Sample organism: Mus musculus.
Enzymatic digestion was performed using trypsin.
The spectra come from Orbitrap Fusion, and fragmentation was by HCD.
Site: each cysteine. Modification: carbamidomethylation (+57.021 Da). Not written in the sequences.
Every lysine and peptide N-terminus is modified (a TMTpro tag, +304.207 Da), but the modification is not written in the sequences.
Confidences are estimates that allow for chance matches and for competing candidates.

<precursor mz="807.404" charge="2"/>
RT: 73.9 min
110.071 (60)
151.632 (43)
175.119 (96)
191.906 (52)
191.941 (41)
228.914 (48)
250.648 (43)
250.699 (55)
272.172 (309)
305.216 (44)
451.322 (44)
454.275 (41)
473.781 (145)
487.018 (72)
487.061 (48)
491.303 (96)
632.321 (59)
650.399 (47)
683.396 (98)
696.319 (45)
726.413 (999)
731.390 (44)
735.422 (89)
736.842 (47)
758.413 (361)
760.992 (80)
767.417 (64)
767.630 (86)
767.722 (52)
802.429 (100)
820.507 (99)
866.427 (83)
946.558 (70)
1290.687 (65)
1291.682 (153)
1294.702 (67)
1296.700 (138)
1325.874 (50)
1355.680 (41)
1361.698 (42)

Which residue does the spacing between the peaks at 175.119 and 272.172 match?
The peaks are 97.053 apart, matching proline (P) with residue mass 97.053.

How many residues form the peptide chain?
A total of 11 residues.

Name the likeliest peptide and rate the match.
  M[+15.9949]EDVAPVLS[+79.9663]PR 0.99

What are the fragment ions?
175.119 y1, 272.172 y2, 305.216 whole tag, 454.275 y4-H3PO4, 632.321 b3-CH4SO, 650.399 y6-H3PO4, 696.319 b3, 731.390 b4-CH4SO, 758.413 parent-H3PO4(2+), 802.429 b5-CH4SO, 820.507 y8-H3PO4, 866.427 b5

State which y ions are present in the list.
y1 and y2.